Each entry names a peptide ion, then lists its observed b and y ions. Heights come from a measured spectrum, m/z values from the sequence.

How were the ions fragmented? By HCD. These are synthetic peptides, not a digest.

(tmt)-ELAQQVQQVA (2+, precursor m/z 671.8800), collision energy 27
189.1234;8 y2
317.1819;5 y3
445.2405;3 y4
472.2969;5 b2
543.3340;16 b3
671.3926;78 b4
799.4511;77 b5
898.5195;100 b6
1026.5781;46 b7
1154.6367;15 b8

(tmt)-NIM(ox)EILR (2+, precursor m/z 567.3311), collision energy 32
175.1190;100 y1
288.2030;6 y2
344.2131;22 b1
401.2871;30 y3
457.2972;20 b2
530.3297;8 y4
604.3326;6 b3
733.3752;38 b4
790.4492;5 y6
846.4592;26 b5
959.5433;23 b6

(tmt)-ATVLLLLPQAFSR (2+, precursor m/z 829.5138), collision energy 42
175.1190;39 y1
262.1510;9 y2
301.2073;62 b1
402.2550;83 b2
409.2194;7 y3
480.2565;10 y4
501.3234;76 b3
608.3151;2 y5
614.4075;100 b4
705.3679;49 y6
727.4915;98 b5
818.4519;21 y7
840.5756;51 b6
931.5359;23 y8
953.6597;12 b7
1044.6200;26 y9
1157.7041;21 y10
1256.7725;10 y11
1357.8202;13 y12
1483.9086;3 b12

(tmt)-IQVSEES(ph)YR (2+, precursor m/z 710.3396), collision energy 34
175.1190;92 y1
338.1823;85 y2
343.2543;96 b1
471.3128;100 b2
570.3813;60 b3
657.4133;53 b4
786.4559;75 b5
915.4985;23 b6

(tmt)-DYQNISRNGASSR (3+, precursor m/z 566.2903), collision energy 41
175.1190;100 y1
262.1510;14 y2
345.1971;76 b1
349.1830;11 y3
374.1964;6 y7++
420.2201;15 y4
477.2416;36 y5
508.2605;60 b2
531.2759;7 y10++
553.7932;9 b7++
591.2845;53 y6
636.3190;75 b3
639.3254;16 b9++
674.8440;15 b10++
676.8369;66 y12++
718.3600;8 b11++
750.3620;86 b4
761.8760;15 b12++
863.4460;9 b5

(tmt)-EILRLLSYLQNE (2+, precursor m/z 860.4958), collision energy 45
148.0604;22 y1
262.1034;13 y2
359.2128;100 b1
472.2969;87 b2
484.3287;13 b6++
527.8447;49 b7++
585.3809;65 b3
609.3764;36 b8++
665.9185;14 b9++
729.9477;8 b10++
741.4821;22 b4
854.5661;6 b5
967.6501;5 b6
1054.6823;17 b7
1217.7455;11 b8
1361.7787;10 y11

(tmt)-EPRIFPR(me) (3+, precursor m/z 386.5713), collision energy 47
143.5973;2 y2++
189.1346;80 y1
217.1315;6 y3++
286.1874;40 y2
306.6870;32 b3++
351.7241;3 y5++
359.2128;100 b1
363.2290;2 b4++
400.2505;21 y6++
433.2558;22 y3
456.2656;10 b2
546.3398;27 y4
612.3667;4 b3
725.4507;2 b4

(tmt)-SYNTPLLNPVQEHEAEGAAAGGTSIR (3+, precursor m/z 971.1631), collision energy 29
175.1190;21 y1
288.2030;5 y2
317.2022;10 b1
480.2656;6 b2
533.3042;5 y5
590.3256;16 y6
594.3085;18 b3
661.3628;13 y7
663.8235;23 y14++
695.3562;62 b4
732.3999;20 y8
792.3741;6 y16++
803.4370;7 y9
860.4584;52 y10
861.9543;12 b13++
890.4346;30 y18++
905.4930;67 b6
926.4756;30 b14++
947.4561;9 y19++
961.9941;28 b15++
989.5010;36 y11
1018.5771;48 b7
1026.5154;11 b16++
1055.0261;9 b17++
1060.5382;74 y12
1090.5447;7 b18++
1109.0665;8 y22++
1126.0632;7 b19++
1132.6200;100 b8
1161.5818;5 b20++
1189.5808;54 y13
1229.6727;6 b9
1326.6396;44 y14
1328.7412;16 b10
1455.6823;26 y15
1583.7408;30 y16
1585.8423;16 b12
1682.8092;6 y17
1779.8621;14 y18

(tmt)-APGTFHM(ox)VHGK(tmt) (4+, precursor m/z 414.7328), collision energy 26
217.1522;4 y2++
285.6817;30 y3++
301.2073;42 b1
318.5111;26 y6+++
335.2159;5 y4++
367.5339;18 y7+++
376.2757;44 y1
401.2165;8 y8+++
408.5446;7 b9+++
408.7336;31 y5++
420.7319;15 b6++
433.2972;88 y2
452.5746;7 y10+++
455.2816;54 b3
477.2631;100 y6++
494.2496;24 b7++
543.7838;11 b8++
550.7972;32 y7++
556.3292;70 b4
570.3561;19 y3
629.8318;7 y9++
669.4245;12 y4
703.3976;15 b5

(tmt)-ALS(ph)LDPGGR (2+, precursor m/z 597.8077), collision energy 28
175.1190;2 y1
301.2073;3 b1
386.2146;100 y4
414.2914;2 b2
614.3256;2 y6
809.4008;15 b5

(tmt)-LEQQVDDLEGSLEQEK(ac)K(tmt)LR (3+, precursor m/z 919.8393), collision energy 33
175.1190;31 y1
288.2030;7 y2
323.2341;2 y3++
343.2543;41 b1
408.2869;36 y4++
472.2969;39 b2
472.8082;4 y5++
536.8375;40 y6++
600.3555;23 b3
601.3588;15 y7++
645.4609;7 y3
657.9008;8 y8++
701.4168;8 y9++
728.4140;30 b4
729.9275;64 y10++
794.4488;11 y11++
815.5665;8 y4
827.4824;20 b5
850.9908;100 y12++
908.5043;81 y13++
942.5094;39 b6
966.0178;21 y14++
1015.5520;14 y15++
1057.5364;56 b7
1072.6676;11 y6
1079.5813;11 y16++
1143.6106;14 y17++
1170.6204;11 b8
1201.7102;8 y7
1208.1318;20 y18++
1235.6575;5 b17++
1292.1996;18 b18++
1299.6630;18 b9
1314.7943;3 y8
1356.6844;3 b10
1458.8478;7 y10
1587.8904;3 y11
1685.8431;4 b13